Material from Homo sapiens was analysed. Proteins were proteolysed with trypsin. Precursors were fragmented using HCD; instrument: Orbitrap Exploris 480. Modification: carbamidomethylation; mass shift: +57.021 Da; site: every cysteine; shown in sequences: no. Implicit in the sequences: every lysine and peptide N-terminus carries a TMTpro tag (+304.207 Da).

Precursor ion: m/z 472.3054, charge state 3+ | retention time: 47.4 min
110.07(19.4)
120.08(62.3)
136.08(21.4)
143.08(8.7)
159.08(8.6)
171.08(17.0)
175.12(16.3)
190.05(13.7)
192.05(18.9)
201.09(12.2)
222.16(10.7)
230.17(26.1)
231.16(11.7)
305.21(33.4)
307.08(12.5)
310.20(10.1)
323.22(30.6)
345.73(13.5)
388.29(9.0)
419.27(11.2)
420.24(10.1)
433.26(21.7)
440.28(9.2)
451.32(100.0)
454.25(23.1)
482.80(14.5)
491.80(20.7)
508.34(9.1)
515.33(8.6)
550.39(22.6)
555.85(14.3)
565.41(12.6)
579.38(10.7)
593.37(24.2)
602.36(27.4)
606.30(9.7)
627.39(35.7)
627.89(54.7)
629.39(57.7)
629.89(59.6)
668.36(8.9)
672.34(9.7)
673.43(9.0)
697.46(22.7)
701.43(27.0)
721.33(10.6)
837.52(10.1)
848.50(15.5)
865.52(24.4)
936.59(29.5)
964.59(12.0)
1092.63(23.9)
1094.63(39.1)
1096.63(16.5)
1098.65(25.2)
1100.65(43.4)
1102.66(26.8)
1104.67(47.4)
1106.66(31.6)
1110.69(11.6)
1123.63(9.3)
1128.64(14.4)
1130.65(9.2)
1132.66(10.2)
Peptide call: RASVFVK, 98%
Modified residues: only the fixed ones; Monoisotopic mass: 1413.8953 Da; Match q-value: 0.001; Neutral mass: 1413.894 Da; Residues the ladder does not order: A2-S3
Marked peaks: 451.32 -> y1; 120.08 -> Imm-F; 305.21 -> cleaved tag; 936.59 -> a6; 602.36 -> b3-NH3; 701.43 -> b4-NH3; 865.52 -> b5; 697.46 -> y3; 550.39 -> y2; 433.26 -> b5++; 848.50 -> b5-NH3; 482.80 -> b6++; 964.59 -> b6; 231.16 -> b1++; 310.20 -> b3++; 837.52 -> a5; 515.33 -> b2-NH3